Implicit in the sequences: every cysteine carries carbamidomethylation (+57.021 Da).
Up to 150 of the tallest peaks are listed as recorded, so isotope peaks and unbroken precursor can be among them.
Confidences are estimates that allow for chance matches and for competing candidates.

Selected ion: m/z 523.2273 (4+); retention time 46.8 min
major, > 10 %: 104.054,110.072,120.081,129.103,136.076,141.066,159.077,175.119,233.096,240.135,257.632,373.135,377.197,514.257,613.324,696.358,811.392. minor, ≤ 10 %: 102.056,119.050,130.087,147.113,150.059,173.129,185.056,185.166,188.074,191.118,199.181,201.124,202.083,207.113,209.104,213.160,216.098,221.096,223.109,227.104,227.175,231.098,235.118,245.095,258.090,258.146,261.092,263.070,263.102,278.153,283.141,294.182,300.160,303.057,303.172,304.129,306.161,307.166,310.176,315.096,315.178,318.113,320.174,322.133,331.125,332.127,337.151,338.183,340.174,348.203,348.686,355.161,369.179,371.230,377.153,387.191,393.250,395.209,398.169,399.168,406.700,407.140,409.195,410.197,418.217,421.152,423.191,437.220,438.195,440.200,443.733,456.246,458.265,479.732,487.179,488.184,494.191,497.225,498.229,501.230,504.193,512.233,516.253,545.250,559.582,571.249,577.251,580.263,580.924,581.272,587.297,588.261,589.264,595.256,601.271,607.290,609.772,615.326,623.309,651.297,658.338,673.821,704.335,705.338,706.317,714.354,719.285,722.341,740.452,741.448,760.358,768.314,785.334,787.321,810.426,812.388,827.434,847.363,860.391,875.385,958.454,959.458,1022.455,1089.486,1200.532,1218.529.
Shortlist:
#1 DAYSNEKEMFDM[+15.9949]VHAMR (prob. 0.99)
PTMs: oxidation on M12
Elemental formula: C87H132N24O30S3
Bonds covered: 10 of 16
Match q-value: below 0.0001
Residues whose order the peaks leave open: D1-Y3, S4-E8
Matched peaks:
175.119: y(1)+
306.161: y(2)+
377.197: y(3)+
514.257: y(4)+
257.632: y(4)++
613.324: y(5)+
760.358: y(6)+
875.385: y(7)+
438.195: y(7)++
1022.455: y(8)+
577.251: y(9)++
580.924: y(14)+++
497.225: y(4)-NH3+
696.358: y(6)-CH4SO+
811.392: y(7)-CH4SO+
958.454: y(8)-CH4SO+
545.250: y(9)-CH4SO++
159.077: a(2)+
202.083: SN internal
209.104: HA internal
233.096: EM-CO internal
240.135: EK-H2O internal
258.146: EK internal
261.092: EM internal
263.070: DM[+15.9949] internal
263.102: FD internal
331.125: SNE internal
494.191: YSNE internal
501.230: NEKE internal
102.056: Imm-E
104.054: Imm-M
110.072: Imm-H
120.081: Imm-F
136.076: Imm-Y
307.166: y(2)+ 13C
332.127: SNE internal 13C
498.229: y(4)-NH3+ 13C
959.458: y(8)-CH4SO+ 13C

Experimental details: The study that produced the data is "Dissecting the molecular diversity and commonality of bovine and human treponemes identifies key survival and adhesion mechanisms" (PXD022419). Conditions of this sample: material: cell pellet. The peptides come from proteins digested with trypsin. Instrument of acquisition: Q Exactive.